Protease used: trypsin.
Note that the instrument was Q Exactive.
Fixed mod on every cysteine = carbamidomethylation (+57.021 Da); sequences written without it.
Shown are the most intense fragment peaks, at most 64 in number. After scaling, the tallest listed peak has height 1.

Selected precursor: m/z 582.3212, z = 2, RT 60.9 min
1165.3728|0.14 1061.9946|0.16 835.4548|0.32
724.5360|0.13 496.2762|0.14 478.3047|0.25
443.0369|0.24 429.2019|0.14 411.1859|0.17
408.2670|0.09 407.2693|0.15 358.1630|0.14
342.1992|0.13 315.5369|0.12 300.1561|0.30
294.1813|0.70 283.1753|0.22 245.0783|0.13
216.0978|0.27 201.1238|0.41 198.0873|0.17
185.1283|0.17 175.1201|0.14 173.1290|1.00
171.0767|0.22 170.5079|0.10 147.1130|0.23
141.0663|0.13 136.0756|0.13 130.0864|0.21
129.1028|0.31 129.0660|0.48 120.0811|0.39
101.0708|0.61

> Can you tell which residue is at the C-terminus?
The residue is lysine (K).

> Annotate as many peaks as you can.
147.1130 = y1 +K, 294.1813 = y2 +F, 407.2693 = y3 +L, 478.3047 = y4 +A, 835.4548 = y7 +EDI, 129.0660 = b2 +GA, 216.0978 = b3 +S, 129.1028 = y1-H2O, 130.0864 = y1-NH3, 198.0873 = b3-H2O, 101.0708 = a2, 173.1290 = int. SL-CO, 185.1283 = int. IA, 201.1238 = int. SL, 245.0783 = int. ED, 300.1561 = int. DIA, 358.1630 = int. LED, 429.2019 = int. EDIA, 120.0811 = immonium F

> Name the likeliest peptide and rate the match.
GASLEDIALFK - high, 99%

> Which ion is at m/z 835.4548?
The peak at m/z 835.4548 is y7: the last 7 residues (EDIALFK), charge 1+.